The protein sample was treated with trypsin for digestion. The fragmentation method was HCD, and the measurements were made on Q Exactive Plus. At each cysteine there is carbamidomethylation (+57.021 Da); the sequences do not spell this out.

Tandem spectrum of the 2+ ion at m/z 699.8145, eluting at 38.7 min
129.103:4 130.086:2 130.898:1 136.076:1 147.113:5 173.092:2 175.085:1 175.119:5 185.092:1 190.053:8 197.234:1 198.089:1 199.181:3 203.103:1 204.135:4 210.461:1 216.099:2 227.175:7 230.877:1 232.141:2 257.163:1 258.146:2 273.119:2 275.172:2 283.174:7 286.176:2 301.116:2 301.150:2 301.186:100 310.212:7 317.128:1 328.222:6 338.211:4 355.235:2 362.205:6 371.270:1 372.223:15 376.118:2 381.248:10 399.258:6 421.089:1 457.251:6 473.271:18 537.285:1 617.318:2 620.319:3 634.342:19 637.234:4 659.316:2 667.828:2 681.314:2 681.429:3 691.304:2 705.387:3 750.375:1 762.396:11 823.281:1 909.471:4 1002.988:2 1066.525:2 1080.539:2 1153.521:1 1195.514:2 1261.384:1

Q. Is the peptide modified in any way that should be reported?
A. Yes: acetylation on the N-terminus and oxidation on M1.

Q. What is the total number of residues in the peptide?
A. Residues: 12.

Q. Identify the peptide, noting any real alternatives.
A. [+42.0106]-M[+15.9949]EGNFGAPPQHR 0.99

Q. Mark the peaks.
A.
y1	175.119
b1	190.053
b3	376.118
y4	537.285
y5-NH3	617.318
y5	634.342
b5	637.234
p-NH3(2+)	691.304
y6	705.387
y7	762.396
y8	909.471
y10	1080.539

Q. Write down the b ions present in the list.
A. b1, b3 and b5.

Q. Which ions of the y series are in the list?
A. y1, y4, y5, y6, y7, y8 and y10.